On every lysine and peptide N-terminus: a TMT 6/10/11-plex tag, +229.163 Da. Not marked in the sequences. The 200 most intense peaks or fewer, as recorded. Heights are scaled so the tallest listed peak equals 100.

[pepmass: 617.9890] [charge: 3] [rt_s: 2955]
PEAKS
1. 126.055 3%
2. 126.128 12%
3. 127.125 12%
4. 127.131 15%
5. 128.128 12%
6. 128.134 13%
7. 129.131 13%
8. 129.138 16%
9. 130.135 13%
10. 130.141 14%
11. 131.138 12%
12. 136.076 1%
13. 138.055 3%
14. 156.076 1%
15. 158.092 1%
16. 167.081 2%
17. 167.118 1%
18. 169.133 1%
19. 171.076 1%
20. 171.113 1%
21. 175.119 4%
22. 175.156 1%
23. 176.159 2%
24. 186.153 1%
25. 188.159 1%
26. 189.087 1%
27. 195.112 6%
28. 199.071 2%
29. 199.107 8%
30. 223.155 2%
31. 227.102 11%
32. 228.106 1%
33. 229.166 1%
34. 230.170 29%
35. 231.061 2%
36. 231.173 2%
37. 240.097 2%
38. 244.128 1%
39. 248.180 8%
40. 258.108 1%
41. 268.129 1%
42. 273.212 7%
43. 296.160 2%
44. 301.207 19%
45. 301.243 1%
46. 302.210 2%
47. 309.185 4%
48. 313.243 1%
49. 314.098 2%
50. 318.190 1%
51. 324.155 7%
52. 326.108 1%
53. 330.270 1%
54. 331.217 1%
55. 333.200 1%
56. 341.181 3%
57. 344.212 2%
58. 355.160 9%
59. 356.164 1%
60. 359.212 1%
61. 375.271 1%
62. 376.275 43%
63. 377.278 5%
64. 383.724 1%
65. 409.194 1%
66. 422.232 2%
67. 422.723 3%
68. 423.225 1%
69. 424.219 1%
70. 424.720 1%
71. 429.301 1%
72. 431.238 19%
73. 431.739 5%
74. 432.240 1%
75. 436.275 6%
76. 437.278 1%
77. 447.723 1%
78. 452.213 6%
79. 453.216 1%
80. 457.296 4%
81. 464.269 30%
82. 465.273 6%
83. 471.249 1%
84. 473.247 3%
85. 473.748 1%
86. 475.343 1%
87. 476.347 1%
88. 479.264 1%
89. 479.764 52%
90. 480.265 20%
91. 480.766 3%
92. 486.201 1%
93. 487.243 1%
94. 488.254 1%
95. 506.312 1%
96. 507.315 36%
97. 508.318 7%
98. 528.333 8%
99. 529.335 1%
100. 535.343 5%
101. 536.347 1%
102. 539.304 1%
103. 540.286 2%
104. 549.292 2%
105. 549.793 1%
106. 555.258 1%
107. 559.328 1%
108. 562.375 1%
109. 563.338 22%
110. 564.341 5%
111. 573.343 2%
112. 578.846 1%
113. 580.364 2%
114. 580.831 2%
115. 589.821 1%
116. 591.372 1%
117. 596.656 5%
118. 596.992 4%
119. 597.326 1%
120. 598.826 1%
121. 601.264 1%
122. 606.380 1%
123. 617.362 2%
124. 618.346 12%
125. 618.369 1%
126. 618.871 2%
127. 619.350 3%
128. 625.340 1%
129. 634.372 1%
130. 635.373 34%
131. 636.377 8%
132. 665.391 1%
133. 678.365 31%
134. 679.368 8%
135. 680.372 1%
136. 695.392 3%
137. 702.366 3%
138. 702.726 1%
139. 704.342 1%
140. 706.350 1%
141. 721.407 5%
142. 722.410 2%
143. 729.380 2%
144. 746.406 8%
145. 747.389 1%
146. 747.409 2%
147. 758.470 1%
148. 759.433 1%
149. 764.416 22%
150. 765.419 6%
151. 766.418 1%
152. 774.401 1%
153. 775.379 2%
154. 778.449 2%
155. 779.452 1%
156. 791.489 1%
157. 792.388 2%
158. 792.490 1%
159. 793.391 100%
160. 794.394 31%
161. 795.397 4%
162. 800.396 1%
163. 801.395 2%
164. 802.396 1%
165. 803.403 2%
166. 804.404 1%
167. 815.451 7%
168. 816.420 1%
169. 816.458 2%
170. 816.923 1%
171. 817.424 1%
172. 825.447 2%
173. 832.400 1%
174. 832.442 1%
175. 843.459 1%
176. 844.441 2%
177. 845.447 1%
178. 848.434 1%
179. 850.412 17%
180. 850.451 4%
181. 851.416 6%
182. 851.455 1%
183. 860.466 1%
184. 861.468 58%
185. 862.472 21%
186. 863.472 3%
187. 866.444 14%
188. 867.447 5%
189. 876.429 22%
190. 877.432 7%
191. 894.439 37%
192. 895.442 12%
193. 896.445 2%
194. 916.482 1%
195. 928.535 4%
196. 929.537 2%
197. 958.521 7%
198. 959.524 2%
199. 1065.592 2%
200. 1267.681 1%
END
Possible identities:
* AYVDDTPPEQMK | almost certain, 99%
Formula: C76[13C]8H132N16[15N]2O26S; Monoisotopic mass: 1850.9490 Da; Bonds covered: 11 of 11; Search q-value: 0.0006; Species: Drosophila melanogaster; Neutral mass: 1850.945 Da; Order not shown by the fragments: none
Ions assigned: 376.275 (y1 +K), 507.315 (y2 +M), 635.373 (y3 +Q), 318.190 (y3(2+)), 764.416 (y4 +E), 861.468 (y5 +P), 431.238 (y5(2+)), 958.521 (y6 +P), 479.764 (y6(2+)), 301.207 (b1 +A), 464.269 (b2 +Y), 563.338 (b3 +V), 678.365 (b4 +D), 793.391 (b5 +D), 894.439 (b6 +T), 617.362 (y3-H2O), 746.406 (y4-H2O), 747.389 (y4-NH3), 843.459 (y5-H2O), 844.441 (y5-NH3), 422.232 (y5-H2O(2+)), 422.723 (y5-NH3(2+)), 471.249 (y6-NH3(2+)), 775.379 (b5-H2O), 876.429 (b6-H2O), 273.212 (a1), 436.275 (a2), 535.343 (a3), 866.444 (a6), 167.118 (int PP-CO), 171.113 (int TP-CO), 195.112 (int PP), 199.107 (int TP), 227.102 (int PE), 231.061 (int DD), 240.097 (int EQ-H2O), 258.108 (int EQ), 296.160 (int TPP), 324.155 (int PPE), 355.160 (int PEQ), 452.213 (int PPEQ), 486.201 (int PEQM), 136.076 (imm. Y), 230.170 (tag ion), 126.128 (tag reporter), 127.125 (tag reporter), 127.131 (tag reporter), 128.128 (tag reporter), 128.134 (tag reporter), 129.131 (tag reporter), 129.138 (tag reporter), 130.135 (tag reporter), 130.141 (tag reporter), 131.138 (tag reporter), 228.106 (int PE isotope), 231.173 (tag ion isotope), 302.210 (b1 isotope), 356.164 (int PEQ isotope), 377.278 (y1 isotope), 423.225 (y5-NH3(2+) isotope), 431.739 (y5(2+) isotope), 432.240 (y5(2+) 2nd isotope), 437.278 (a2 isotope), 453.216 (int PPEQ isotope), 465.273 (b2 isotope), 480.265 (y6(2+) isotope), 480.766 (y6(2+) 2nd isotope), 508.318 (y2 isotope), 536.347 (a3 isotope), 564.341 (b3 isotope), 618.369 (y3-H2O isotope), 636.377 (y3 isotope), 679.368 (b4 isotope), 680.372 (b4 2nd isotope), 747.409 (y4-H2O isotope), 765.419 (y4 isotope), 766.418 (y4 2nd isotope), 794.394 (b5 isotope), 795.397 (b5 2nd isotope), 845.447 (y5-NH3 isotope), 862.472 (y5 isotope), 863.472 (y5 2nd isotope), 867.447 (a6 isotope), 877.432 (b6-H2O isotope), 895.442 (b6 isotope), 896.445 (b6 2nd isotope), 959.524 (y6 isotope)

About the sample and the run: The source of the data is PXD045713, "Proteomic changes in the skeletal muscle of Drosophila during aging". The sample was prepared from Drosophila melanogaster. The study asks how the skeletal muscle proteome of Drosophila changes with age, as part of work on the ubiquitin-conjugating enzyme UBE2D/eff in proteostasis. Thoraces from young (1-week) and old (8-week) male w1118 flies (5 biological replicates each) were TMT-labelled, pooled and fractionated, so every run holds all samples. Conditions of this sample: run type: fraction series; strain: w1118; material: thorax (skeletal muscle), male; mixed conditions: age 1 week and 8 weeks; fraction: 4. Digestion: trypsin. The fragmentation method was HCD, and the measurements were made on Orbitrap Fusion.